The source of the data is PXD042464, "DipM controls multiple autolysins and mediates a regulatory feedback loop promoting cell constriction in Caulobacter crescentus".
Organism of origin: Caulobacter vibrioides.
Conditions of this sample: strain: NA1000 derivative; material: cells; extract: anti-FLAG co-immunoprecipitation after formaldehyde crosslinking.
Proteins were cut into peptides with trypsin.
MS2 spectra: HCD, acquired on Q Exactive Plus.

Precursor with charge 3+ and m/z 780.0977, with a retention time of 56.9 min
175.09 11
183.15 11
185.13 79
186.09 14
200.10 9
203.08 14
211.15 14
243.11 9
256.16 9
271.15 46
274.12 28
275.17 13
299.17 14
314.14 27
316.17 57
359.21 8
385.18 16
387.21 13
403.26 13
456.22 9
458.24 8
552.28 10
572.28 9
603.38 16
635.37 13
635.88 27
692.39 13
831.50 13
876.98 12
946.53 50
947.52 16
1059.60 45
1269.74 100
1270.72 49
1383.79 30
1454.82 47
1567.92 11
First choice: ALMAAQNAIANPLLDEVSLKGAK [99%]
Modified residues: none
Calculated monoisotopic mass: 2337.2726 Da
Bond coverage: 15 of 22
Source protein: Cell division protein FtsZ (ftsZ, B8H080)
Protein positions: 240-262
Residues whose order the peaks leave open: A1-L2, N7-A8, P12-L13, E16-V17, S18-L19, G21-K23
Fragment assignments:
175.09 internal MA-CO
183.15 internal PL-CO
185.13 b2
186.09 internal NA
200.10 internal AQ
203.08 internal MA
211.15 internal PL
243.11 internal QN
256.16 internal AIA
274.12 internal MAA
275.17 y3
299.17 internal NAI
314.14 internal AQN
316.17 b3
359.21 a4
385.18 internal AAQN
387.21 b4
403.26 y4
458.24 b5
603.38 y6
635.37 y12++
692.39 y13++
831.50 y8
876.98 y17++
946.53 y9
1059.60 y10
1269.74 y12
1383.79 y13
1454.82 y14
1567.92 y15